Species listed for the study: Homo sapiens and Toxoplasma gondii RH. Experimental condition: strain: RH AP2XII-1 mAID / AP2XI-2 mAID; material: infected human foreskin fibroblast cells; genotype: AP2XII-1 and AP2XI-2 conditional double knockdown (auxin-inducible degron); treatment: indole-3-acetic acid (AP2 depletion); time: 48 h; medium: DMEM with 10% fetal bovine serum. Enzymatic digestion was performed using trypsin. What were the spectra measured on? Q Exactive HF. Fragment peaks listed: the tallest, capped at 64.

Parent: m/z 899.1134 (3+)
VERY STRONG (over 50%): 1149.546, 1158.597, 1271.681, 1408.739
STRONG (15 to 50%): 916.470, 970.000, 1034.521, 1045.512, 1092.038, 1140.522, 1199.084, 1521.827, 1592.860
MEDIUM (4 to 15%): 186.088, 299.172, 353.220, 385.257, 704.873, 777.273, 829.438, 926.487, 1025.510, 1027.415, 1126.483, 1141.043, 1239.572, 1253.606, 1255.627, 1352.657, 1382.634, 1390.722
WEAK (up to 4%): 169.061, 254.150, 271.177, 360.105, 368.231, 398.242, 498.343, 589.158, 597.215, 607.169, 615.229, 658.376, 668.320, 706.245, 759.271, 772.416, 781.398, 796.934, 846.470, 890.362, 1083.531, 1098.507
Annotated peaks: y3 (385.257); y4 (498.343); y5 (658.376); y6 (772.416); y7 (829.438); y8 (916.470); y9 (1045.512); y10 (1158.597); y11 (1271.681); y12 (1408.739); y12++ (704.873); y13 (1521.827); y14 (1592.860); y14++ (796.934); y15++ (846.470); y16++ (926.487); y17++ (970.000); y18++ (1034.521); y19++ (1092.038); y20++ (1149.546); y21++ (1199.084); y22++ (1255.627); b2 (186.088); b3 (299.172); b4 (398.242); y3-NH3 (368.231); y12-H2O (1390.722); y18-H2O++ (1025.510); y19-NH3++ (1083.531); y20-NH3++ (1141.043); b2-NH3 (169.061); a3 (271.177); internal DDE (360.105)
Top candidate: ANLVDDESC[+57.0215]VALHLLESGNC[+57.0215]IPLR
Reliability: 0.99
Other contenders: none found
Modifications: carbamidomethylation on C9 and carbamidomethylation on C20
Elemental formula: C113H187N33O39S2
Theoretical neutral mass: 2694.3105 Da
Bond coverage: 20 of 23
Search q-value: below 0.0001
Protein match: IMC sub-compartment protein ISP1 (BN1205_073560, B9PKK4)
Taxon: Toxoplasma gondii
Precursor neutral mass: 2694.318 Da
Order not shown by the fragments: A1-N2, P22-R24